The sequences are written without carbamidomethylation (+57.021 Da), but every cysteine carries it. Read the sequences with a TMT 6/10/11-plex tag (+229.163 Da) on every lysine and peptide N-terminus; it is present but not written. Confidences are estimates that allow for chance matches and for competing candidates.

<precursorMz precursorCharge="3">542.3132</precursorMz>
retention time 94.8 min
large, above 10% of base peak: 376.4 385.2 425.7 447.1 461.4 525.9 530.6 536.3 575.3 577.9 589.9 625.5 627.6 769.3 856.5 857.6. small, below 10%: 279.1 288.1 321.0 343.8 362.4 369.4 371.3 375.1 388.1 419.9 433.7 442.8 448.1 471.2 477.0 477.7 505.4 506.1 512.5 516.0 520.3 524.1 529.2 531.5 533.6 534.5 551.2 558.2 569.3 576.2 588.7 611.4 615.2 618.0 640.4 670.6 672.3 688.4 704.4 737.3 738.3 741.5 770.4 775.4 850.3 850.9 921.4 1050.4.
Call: LLLATDPGGSPAQR, 0.99
Formula: C68[13C]4H122N19[15N]O22 | Precursor mass error: +1.9 ppm | Intensity explained: 31% | Protein's organism: Mus musculus | Order not shown by the fragments: L1-A4, P11-R14
Marked peaks: y4 at 471.2; y5 at 558.2; y6 at 615.2; y7 at 672.3; y8 at 769.3; y8²⁺ at 385.2; y9²⁺ at 442.8; b4 at 640.4; b5 at 741.5; b6 at 856.5; b10²⁺ at 577.9; p-H2O³⁺ at 536.3; y8 iso1 at 770.4; b6 iso1 at 857.6

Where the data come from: Species in the dataset: Homo sapiens and Mus musculus. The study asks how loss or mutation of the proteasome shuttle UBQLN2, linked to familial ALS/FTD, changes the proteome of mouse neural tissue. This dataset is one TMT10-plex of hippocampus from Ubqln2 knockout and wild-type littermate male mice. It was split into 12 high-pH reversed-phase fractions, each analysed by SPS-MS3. Proteins were cut into peptides with trypsin. The spectra were recorded with CID fragmentation. Fragment masses are of low resolution, good to about 0.5 m/z.